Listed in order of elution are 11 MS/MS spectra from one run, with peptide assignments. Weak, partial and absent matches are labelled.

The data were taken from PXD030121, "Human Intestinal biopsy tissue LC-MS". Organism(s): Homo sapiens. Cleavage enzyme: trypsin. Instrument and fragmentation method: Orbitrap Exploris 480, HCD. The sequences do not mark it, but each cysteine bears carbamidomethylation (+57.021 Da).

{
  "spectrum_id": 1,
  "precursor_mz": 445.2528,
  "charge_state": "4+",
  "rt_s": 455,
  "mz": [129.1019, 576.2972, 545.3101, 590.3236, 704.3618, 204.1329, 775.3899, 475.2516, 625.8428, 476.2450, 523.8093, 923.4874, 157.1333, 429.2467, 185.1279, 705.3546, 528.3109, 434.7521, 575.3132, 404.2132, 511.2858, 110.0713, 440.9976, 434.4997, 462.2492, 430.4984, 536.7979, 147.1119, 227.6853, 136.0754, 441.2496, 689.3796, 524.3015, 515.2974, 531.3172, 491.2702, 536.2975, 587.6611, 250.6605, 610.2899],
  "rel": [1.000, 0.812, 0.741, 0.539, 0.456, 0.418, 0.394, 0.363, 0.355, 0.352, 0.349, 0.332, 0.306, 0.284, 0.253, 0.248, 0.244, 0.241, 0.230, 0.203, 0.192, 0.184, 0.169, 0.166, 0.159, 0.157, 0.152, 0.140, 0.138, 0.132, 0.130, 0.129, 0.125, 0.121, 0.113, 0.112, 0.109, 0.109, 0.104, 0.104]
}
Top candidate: KK(+43.01)EVAGAKPHITAAEGK
Est. probability: 55%
Lower-ranked matches: K(+43.01)KEVAGAKPHITAAEGK, probability 30%
Same sequence; the site is what is uncertain.
Annotation for the leading candidate:
y1-H2O 129.1019
y6 576.2972
b10²⁺ 545.3101
y12²⁺ 590.3236
y2 204.1329
y5 475.2516
y13²⁺ 625.8428
y9 923.4874
b3 429.2467
b4 528.3109
y4 404.2132
b4-NH3 511.2858
imm. H 110.0713
p-NH3⁴⁺ 440.9976
y9²⁺ 462.2492
b10-NH3²⁺ 536.7979
y1 147.1119
p-NH3⁴⁺ 13C 441.2496
y7 689.3796
b10-H2O²⁺ 536.2975

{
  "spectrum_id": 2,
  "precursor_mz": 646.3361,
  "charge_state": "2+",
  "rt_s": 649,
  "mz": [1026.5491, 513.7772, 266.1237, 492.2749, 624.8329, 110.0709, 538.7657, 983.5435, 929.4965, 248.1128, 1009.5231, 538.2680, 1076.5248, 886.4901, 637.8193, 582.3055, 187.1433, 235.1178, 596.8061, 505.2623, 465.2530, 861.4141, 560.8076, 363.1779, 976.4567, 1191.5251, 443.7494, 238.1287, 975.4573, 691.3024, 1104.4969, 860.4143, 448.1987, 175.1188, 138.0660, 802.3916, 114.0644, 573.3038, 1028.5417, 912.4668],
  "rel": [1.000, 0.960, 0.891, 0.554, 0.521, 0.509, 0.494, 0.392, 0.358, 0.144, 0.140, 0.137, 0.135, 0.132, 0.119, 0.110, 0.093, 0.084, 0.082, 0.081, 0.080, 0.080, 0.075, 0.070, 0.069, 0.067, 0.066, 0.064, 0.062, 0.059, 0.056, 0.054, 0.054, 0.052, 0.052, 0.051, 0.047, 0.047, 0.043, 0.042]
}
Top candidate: not identified

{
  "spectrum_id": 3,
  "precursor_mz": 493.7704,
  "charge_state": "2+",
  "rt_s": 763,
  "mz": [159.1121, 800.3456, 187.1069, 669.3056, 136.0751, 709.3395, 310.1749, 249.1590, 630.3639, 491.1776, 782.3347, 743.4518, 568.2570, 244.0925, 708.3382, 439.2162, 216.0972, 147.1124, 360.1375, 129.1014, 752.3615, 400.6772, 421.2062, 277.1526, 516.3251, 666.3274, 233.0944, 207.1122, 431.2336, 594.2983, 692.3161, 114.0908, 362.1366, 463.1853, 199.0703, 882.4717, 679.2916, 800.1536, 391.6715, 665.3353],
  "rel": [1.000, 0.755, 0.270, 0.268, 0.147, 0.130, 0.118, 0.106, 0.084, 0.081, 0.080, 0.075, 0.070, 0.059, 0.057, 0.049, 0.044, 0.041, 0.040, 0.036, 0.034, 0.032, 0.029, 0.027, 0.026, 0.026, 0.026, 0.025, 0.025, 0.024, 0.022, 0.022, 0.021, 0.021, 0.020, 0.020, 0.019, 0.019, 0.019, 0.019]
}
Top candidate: NELNAK(+43.01)VR
Est. probability: 40%
Annotation:
y5 630.3639
y6 743.4518
b2 244.0925
a2 216.0972
y4 516.3251

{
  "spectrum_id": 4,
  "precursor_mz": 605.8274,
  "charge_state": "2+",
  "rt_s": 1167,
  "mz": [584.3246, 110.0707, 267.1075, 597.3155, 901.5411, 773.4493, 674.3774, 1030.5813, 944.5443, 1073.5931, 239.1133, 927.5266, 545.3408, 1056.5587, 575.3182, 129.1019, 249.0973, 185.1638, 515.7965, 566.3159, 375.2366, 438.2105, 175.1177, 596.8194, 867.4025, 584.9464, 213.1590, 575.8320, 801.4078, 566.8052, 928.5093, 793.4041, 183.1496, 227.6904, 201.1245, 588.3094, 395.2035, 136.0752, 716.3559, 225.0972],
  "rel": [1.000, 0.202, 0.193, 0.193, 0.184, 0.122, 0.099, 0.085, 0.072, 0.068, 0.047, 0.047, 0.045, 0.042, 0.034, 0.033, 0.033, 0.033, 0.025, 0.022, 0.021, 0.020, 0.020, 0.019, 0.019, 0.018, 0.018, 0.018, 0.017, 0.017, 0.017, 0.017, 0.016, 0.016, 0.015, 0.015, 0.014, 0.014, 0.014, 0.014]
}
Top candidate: HEK(+43.01)VEAVLSR
Est. probability: 90%
Calculated mass: 1209.6466 Da | Backbone bonds with an ion: 7 of 9 | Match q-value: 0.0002
Annotation:
imm. H 110.0707
b2 267.1075
p-NH3²⁺ 597.3155
y7 773.4493
y6 674.3774
y8 944.5443
y9 1073.5931
a2 239.1133
y8-NH3 927.5266
y5 545.3408
y9-NH3 1056.5587
b2-H2O 249.0973
int(VL-CO) 185.1638
y3 375.2366
b3 438.2105
y1 175.1177
p-H2O²⁺ 596.8194
int(VL) 213.1590
int(LS) 201.1245

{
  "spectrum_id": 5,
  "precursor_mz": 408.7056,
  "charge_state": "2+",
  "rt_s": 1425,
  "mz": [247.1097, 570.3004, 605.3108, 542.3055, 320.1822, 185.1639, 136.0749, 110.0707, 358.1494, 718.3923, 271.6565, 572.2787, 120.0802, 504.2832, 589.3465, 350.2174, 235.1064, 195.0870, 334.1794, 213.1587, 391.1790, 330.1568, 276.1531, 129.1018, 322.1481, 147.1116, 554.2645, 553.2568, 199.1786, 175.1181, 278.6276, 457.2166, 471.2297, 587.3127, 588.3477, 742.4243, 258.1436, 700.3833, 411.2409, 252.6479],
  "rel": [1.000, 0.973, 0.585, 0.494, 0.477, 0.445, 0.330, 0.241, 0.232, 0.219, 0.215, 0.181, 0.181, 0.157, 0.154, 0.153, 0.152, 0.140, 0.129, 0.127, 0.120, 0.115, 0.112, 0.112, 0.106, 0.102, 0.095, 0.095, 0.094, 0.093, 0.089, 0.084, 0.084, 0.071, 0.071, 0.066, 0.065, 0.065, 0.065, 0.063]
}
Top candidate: LVHGYPM
Est. probability: 75%
Annotation:
y2 247.1097
b5 570.3004
a5 542.3055
a2 185.1639
imm. Y 136.0749
imm. H 110.0707
int(HGY) 358.1494
b3 350.2174
int(HG) 195.0870
b6²⁺ 334.1794
b2 213.1587
int(VHGY) 457.2166

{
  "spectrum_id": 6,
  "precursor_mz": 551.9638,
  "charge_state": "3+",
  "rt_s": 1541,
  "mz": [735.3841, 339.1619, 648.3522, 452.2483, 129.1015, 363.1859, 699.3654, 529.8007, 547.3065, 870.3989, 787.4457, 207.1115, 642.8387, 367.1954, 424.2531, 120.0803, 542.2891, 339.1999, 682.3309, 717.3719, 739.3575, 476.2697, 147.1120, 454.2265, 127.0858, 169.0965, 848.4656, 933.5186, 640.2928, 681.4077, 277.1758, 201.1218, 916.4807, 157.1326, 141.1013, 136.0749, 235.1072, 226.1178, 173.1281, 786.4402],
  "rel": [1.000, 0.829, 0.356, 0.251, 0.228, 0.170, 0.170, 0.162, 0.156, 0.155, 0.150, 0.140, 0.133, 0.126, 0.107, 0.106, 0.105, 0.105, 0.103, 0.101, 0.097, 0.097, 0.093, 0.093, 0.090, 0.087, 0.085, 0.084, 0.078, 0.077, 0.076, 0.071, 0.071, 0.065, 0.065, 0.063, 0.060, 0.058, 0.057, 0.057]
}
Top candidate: GEKDTAK(+43.01)SLQPLAPR
Est. probability: 15%
Lower-ranked matches: GEK(+43.01)DTAKSLQPLAPR, probability 15%
Same sequence; the site is what is uncertain.
Annotation for the leading candidate:
y6 681.4077
y5²⁺ 277.1758

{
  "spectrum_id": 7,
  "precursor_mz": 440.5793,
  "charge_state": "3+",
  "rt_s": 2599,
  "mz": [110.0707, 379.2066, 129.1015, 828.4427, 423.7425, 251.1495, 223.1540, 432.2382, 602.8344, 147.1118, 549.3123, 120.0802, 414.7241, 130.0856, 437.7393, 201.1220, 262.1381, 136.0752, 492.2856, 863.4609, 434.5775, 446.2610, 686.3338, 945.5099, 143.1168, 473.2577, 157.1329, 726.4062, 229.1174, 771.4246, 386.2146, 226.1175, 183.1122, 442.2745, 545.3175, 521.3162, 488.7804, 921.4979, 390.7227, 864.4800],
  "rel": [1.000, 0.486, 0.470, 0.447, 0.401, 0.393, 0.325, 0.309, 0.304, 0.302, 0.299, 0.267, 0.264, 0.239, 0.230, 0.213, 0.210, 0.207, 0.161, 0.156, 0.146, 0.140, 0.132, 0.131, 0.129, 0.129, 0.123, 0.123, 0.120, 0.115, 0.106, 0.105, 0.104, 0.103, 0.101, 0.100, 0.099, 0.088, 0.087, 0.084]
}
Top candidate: HLAGLGLT(-18.01)EAIDK
Est. probability: 60%
Lower-ranked matches: HLAGLGLTE(-18.01)AIDK, probability 25%
Same sequence; the site is what is uncertain.
Annotation for the leading candidate:
imm. H 110.0707
b4 379.2066
y1-H2O 129.1015
y8 828.4427
b2 251.1495
a2 223.1540
y1 147.1118
b6 549.3123
y8²⁺ 414.7241
y1-NH3 130.0856
b9²⁺ 437.7393
int(ID-CO) 201.1220
y2 262.1381
b5 492.2856
p-H2O³⁺ 434.5775
y4 446.2610
b10 945.5099
b10²⁺ 473.2577
int(ID) 229.1174
y7 771.4246
y7²⁺ 386.2146
a6 521.3162

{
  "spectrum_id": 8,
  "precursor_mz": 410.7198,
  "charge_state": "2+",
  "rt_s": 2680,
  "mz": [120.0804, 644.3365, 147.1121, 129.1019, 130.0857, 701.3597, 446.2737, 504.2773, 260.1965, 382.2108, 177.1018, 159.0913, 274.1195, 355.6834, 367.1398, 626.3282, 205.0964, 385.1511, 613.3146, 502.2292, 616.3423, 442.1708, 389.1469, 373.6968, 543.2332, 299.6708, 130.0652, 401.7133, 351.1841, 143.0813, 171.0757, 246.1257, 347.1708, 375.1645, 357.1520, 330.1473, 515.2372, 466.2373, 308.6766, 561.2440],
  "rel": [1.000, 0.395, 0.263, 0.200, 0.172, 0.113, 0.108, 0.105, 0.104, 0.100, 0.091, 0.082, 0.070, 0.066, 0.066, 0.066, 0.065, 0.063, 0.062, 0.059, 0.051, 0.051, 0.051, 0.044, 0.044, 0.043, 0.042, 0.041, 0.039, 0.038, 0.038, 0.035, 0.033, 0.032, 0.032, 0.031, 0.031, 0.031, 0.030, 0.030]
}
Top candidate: GFST(-18.01)WLK
Est. probability: 60%
Lower-ranked matches: GFS(-18.01)TWLK, probability 30%
Same sequence; the site is what is uncertain.
Annotation for the leading candidate:
imm. F 120.0804
y1 147.1121
y1-H2O 129.1019
y1-NH3 130.0857
y3 446.2737
y2 260.1965
y6²⁺ 382.2108
a2 177.1018
imm. W 159.0913
b3-H2O 274.1195
b2 205.0964
y5 616.3423
y6-NH3²⁺ 373.6968
b5-H2O 543.2332
y5-H2O²⁺ 299.6708
p-H2O²⁺ 401.7133
int(ST(-18.01)-CO) 143.0813
int(ST(-18.01)) 171.0757
a4 347.1708
b4 375.1645
b4-H2O 357.1520
y5²⁺ 308.6766
b5 561.2440

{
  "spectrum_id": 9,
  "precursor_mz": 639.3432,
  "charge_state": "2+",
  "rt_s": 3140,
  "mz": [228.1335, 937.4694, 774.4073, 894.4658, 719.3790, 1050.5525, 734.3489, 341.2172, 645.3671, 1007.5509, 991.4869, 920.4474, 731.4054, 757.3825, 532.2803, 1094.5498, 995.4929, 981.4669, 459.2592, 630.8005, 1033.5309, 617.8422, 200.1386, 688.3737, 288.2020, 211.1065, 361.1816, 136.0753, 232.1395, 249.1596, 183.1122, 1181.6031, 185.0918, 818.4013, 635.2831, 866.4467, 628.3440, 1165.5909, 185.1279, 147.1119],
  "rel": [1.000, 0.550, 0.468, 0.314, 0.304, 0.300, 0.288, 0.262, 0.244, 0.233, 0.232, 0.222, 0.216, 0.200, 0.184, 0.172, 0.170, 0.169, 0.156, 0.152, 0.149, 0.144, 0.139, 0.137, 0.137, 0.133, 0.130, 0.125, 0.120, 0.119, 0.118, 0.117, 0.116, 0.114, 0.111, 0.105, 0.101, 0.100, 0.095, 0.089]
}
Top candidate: LNLYELK(+43.01)EGR
Est. probability: 90%
Calculated mass: 1276.6776 Da | Backbone bonds with an ion: 7 of 9 | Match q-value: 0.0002
Annotation:
b2 228.1335
y7 937.4694
y6 774.4073
y8 1050.5525
b3 341.2172
y5 645.3671
y7-NH3 920.4474
y6-NH3 757.3825
y4 532.2803
b7²⁺ 459.2592
y8-NH3 1033.5309
a2 200.1386
b2-NH3 211.1065
y3 361.1816
imm. Y 136.0753
y2 232.1395
y5-NH3 628.3440

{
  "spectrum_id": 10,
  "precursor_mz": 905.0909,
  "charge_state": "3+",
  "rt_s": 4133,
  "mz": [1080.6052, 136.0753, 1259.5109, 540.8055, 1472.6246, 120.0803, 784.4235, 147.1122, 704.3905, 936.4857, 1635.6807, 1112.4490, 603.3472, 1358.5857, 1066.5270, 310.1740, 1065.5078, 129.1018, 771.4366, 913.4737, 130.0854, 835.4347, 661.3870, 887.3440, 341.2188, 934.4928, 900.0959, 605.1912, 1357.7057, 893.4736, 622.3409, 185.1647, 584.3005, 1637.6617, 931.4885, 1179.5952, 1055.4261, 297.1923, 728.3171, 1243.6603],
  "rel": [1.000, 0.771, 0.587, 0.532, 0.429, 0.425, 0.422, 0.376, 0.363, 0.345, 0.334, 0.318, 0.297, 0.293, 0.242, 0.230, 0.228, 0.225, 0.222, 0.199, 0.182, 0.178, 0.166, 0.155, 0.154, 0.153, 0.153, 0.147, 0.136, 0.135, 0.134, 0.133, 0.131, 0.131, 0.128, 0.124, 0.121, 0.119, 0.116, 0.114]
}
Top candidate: VIQNEFTVGEECELETMTGEK(+43.01)VK
Est. probability: 40%
Annotation:
imm. F 120.0803
y1 147.1122
y6 704.3905
y8 936.4857
y5 603.3472
y9 1065.5078
y1-H2O 129.1018
b8-H2O 913.4737
y1-NH3 130.0854
y7 835.4347
b3 341.2188
a2 185.1647
b5 584.3005
b8 931.4885

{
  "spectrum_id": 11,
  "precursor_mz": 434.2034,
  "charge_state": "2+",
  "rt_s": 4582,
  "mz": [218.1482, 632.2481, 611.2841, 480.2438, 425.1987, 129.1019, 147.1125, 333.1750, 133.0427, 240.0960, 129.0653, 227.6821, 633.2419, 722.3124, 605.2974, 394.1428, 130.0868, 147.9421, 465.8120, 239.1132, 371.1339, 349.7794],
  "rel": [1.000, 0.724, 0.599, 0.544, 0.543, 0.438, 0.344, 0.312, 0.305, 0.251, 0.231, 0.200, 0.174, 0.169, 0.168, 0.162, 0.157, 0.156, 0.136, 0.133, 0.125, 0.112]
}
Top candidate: QQMFDAK
Est. probability: 99%
Calculated mass: 866.3956 Da | Backbone bonds with an ion: 5 of 6 | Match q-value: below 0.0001
Annotation:
y2 218.1482
b5-H2O 632.2481
y5 611.2841
y4 480.2438
p-H2O²⁺ 425.1987
y1-H2O 129.1019
y1 147.1125
y3 333.1750
b2-NH3 240.0960
y6-NH3 722.3124
int(MFD) 394.1428
y1-NH3 130.0868
b2-H2O 239.1132
b3-NH3 371.1339